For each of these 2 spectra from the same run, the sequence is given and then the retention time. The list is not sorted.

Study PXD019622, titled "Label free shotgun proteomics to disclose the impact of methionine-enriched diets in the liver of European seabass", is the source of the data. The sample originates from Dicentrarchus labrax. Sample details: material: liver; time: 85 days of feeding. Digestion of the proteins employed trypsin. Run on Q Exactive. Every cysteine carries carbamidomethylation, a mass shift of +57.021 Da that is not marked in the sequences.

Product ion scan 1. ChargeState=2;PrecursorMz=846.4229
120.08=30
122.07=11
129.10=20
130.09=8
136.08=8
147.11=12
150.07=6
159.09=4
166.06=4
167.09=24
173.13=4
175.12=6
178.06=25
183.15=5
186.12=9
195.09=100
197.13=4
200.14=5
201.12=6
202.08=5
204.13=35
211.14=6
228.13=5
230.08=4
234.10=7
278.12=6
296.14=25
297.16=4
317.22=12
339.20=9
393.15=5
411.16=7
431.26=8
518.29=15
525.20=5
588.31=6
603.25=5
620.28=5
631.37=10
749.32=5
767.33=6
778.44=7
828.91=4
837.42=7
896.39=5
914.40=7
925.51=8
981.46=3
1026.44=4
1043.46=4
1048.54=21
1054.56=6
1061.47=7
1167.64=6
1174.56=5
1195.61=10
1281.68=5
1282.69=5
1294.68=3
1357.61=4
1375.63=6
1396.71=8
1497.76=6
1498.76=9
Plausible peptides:
1) GHTN[Deamidated]NLEFFLSNIGK - 98%
What each peak is:
120.08=30 <imm F>
122.07=11 <unknown>
129.10=20 <y1-H2O>
130.09=8 <y1-NH3>
136.08=8 <unknown>
147.11=12 <y1>
150.07=6 <unknown>
159.09=4 <unknown>
166.06=4 <unknown>
167.09=24 <a2>
173.13=4 <int LS-CO>
175.12=6 <unknown>
178.06=25 <unknown>
183.15=5 <unknown>
186.12=9 <y2-H2O>
195.09=100 <b2>
197.13=4 <unknown>
200.14=5 <int NL-CO>
201.12=6 <int LS>
202.08=5 <int SN>
204.13=35 <y2>
211.14=6 <unknown>
228.13=5 <int NL>
230.08=4 <int N[Deamidated]N>
234.10=7 <unknown>
278.12=6 <b3-H2O>
296.14=25 <b3>
297.16=4 <unknown>
317.22=12 <y3>
339.20=9 <unknown>
393.15=5 <b4-H2O>
411.16=7 <b4>
431.26=8 <y4>
518.29=15 <y5>
525.20=5 <b5>
588.31=6 <unknown>
603.25=5 <unknown>
620.28=5 <b6-H2O>
631.37=10 <y6>
749.32=5 <b7-H2O>
767.33=6 <b7>
778.44=7 <y7>
828.91=4 <unknown>
837.42=7 <p-H2O(2+)>
896.39=5 <b8-H2O>
914.40=7 <b8>
925.51=8 <y8>
981.46=3 <unknown>
1026.44=4 <unknown>
1043.46=4 <b9-H2O>
1048.54=21 <unknown>
1054.56=6 <y9>
1061.47=7 <b9>
1167.64=6 <y10>
1174.56=5 <b10>
1195.61=10 <unknown>
1281.68=5 <y11>
1282.69=5 <y11 iso1>
1294.68=3 <unknown>
1357.61=4 <b12-H2O>
1375.63=6 <b12>
1396.71=8 <y12>
1497.76=6 <y13>
1498.76=9 <y13 iso1>
RT (min): 119.0

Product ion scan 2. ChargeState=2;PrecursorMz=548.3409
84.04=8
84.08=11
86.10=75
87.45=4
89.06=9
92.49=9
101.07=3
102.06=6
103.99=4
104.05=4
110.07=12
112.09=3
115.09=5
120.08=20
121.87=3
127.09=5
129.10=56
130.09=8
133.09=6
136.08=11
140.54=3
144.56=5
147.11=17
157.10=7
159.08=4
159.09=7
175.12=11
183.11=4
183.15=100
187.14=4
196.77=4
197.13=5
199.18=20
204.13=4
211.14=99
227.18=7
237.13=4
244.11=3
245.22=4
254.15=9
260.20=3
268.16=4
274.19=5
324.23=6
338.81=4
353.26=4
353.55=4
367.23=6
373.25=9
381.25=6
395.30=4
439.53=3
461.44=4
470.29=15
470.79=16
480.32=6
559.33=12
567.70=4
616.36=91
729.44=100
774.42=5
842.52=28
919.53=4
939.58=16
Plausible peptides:
1) GVPLIGWVVR - 90%
What each peak is:
84.04=8 <unknown>
84.08=11 <unknown>
86.10=75 <imm L/I>
87.45=4 <unknown>
89.06=9 <unknown>
92.49=9 <unknown>
101.07=3 <unknown>
102.06=6 <unknown>
103.99=4 <unknown>
104.05=4 <unknown>
110.07=12 <unknown>
112.09=3 <imm R-NH3>
115.09=5 <unknown>
120.08=20 <unknown>
121.87=3 <unknown>
127.09=5 <unknown>
129.10=56 <a2>
130.09=8 <unknown>
133.09=6 <unknown>
136.08=11 <unknown>
140.54=3 <unknown>
144.56=5 <unknown>
147.11=17 <unknown>
157.10=7 <b2>
159.08=4 <unknown>
159.09=7 <imm W>
175.12=11 <y1>
183.11=4 <unknown>
183.15=100 <int PL-CO>
187.14=4 <unknown>
196.77=4 <unknown>
197.13=5 <int VP>
199.18=20 <int LI-CO>
204.13=4 <unknown>
211.14=99 <int PL>
227.18=7 <int LI>
237.13=4 <unknown>
244.11=3 <int GW>
245.22=4 <unknown>
254.15=9 <b3>
260.20=3 <unknown>
268.16=4 <unknown>
274.19=5 <y2>
324.23=6 <int PLI>
338.81=4 <unknown>
353.26=4 <unknown>
353.55=4 <unknown>
367.23=6 <b4>
373.25=9 <y3>
381.25=6 <int PLIG>
395.30=4 <unknown>
439.53=3 <unknown>
461.44=4 <unknown>
470.29=15 <y8(2+)>
470.79=16 <y8(2+) iso1>
480.32=6 <b5>
559.33=12 <y4>
567.70=4 <unknown>
616.36=91 <y5>
729.44=100 <y6>
774.42=5 <unknown>
842.52=28 <y7>
919.53=4 <unknown>
939.58=16 <y8>
RT (min): 121.4